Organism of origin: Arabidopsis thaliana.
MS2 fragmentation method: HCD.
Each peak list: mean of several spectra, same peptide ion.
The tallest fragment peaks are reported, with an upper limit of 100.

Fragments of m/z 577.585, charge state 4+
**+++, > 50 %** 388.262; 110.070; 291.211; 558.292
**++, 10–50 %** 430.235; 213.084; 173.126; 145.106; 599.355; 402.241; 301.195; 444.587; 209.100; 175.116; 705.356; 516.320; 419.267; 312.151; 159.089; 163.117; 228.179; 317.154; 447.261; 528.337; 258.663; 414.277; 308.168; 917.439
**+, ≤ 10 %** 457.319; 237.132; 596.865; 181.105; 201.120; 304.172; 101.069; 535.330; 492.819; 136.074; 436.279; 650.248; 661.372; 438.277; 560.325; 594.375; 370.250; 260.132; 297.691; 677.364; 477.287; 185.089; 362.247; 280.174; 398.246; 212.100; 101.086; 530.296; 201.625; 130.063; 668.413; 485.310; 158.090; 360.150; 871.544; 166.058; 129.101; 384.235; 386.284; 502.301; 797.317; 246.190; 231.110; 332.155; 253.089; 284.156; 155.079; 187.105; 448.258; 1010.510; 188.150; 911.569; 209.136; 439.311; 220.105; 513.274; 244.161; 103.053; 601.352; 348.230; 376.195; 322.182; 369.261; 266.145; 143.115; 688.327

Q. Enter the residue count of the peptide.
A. 17 residues long.

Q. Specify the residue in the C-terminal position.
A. It is lysine (K).

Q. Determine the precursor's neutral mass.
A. 2306.311 Da; that is (m/z − 1.00728) times 4.

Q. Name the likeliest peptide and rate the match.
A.
- [iTRAQ4plex]-DGIQFPDVVHALK[iTRAQ4plex]PNPK[iTRAQ4plex]	99%

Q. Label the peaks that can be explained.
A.
m/z 388.262: y2
m/z 110.070: Imm-H
m/z 291.211: y1
m/z 558.292: b4
m/z 430.235: b3
m/z 213.084: internal PD
m/z 145.106: cleaved tag
m/z 599.355: y4
m/z 402.241: a3
m/z 209.100: internal HA
m/z 705.356: b5
m/z 312.151: internal PDV
m/z 317.154: b2
m/z 528.337: y7²⁺
m/z 308.168: internal VHA
m/z 917.439: b7
m/z 457.319: internal ALK[iTRAQ4plex]
m/z 237.132: internal VH
m/z 596.865: y8²⁺
m/z 181.105: internal HA-CO
m/z 101.069: Imm-Q
m/z 492.819: y6²⁺
m/z 436.279: y5²⁺
m/z 594.375: internal HALK[iTRAQ4plex]
m/z 370.250: y2-H2O
m/z 260.132: b1
m/z 677.364: a5
m/z 185.089: internal PD-CO
m/z 398.246: y8³⁺
m/z 212.100: internal PN
m/z 530.296: a4
m/z 360.150: internal FPD
m/z 871.544: y5
m/z 386.284: internal LK[iTRAQ4plex]
m/z 502.301: y3
m/z 209.136: internal VH-CO
m/z 322.182: internal HAL
m/z 688.327: b5-NH3

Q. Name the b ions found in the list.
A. b1, b2, b3, b4, b5 and b7.

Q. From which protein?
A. Catalase-3 (CAT3, Q42547), residues 147 to 163.

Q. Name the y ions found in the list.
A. y1, y2, y3, y4, y5, y6, y7 and y8.

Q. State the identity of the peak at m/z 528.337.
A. The ion y7²⁺ accounts for m/z 528.337: the last 7 residues (ALKPNPK), charge 2+.